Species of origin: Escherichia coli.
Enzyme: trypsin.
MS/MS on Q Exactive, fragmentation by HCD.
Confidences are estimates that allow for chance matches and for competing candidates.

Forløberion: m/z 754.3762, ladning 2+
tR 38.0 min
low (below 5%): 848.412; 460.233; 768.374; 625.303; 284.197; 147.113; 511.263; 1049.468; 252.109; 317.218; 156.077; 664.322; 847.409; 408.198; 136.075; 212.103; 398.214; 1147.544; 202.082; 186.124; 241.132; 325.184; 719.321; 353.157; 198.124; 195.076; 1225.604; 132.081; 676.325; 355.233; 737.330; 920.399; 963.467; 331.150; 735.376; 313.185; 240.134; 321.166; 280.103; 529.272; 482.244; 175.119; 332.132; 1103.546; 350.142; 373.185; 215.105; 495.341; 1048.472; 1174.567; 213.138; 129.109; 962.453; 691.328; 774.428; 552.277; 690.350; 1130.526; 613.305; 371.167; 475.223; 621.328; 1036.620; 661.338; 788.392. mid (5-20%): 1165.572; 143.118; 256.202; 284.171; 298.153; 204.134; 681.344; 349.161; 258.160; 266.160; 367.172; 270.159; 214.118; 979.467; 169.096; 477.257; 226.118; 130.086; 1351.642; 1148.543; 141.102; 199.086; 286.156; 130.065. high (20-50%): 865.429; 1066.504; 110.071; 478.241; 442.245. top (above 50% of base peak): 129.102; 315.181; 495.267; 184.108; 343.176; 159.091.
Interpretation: [Carbamidomethyl]-VWVSNPSWPNHK - 0.90
Modified residues: carbamidomethylation on the N-terminus
Theoretical neutral mass: 1506.7368 Da
Share of listed intensity explained: 76%
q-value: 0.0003
Protein: Aspartate aminotransferase (aspC, P00509)
Protein positions: 123-134
Explained peaks: 110.071 [immonium H] | 129.102 [a1] | 130.086 [y1-NH3] | 147.113 [y1] | 159.091 [immonium W] | 184.108 [internal NP-CO] | 202.082 [internal SN] | 212.103 [internal NP] | 252.109 [internal NH] | 258.160 [internal WV-CO] | 266.160 [y2-H2O] | 284.171 [y2] | 286.156 [internal WV] | 315.181 [a2] | 343.176 [b2] | 349.161 [internal PNH] | 353.157 [internal PSW-H2O] | 371.167 [internal PSW] | 373.185 [internal WVS] | 398.214 [y3] | 442.245 [b3] | 477.257 [y4-H2O] | 478.241 [y4-NH3] | 495.267 [y4] | 511.263 [b4-H2O] | 529.272 [b4] | 625.303 [b5-H2O] | 664.322 [y5-NH3] | 676.325 [y11++] | 681.344 [y5] | 719.321 [internal PSWPNH] | 768.374 [y6] | 865.429 [y7] | 962.453 [y8-NH3] | 979.467 [y8] | 1049.468 [y9-NH3] | 1066.504 [y9] | 1148.543 [y10-NH3] | 1165.572 [y10] | 1351.642 [y11]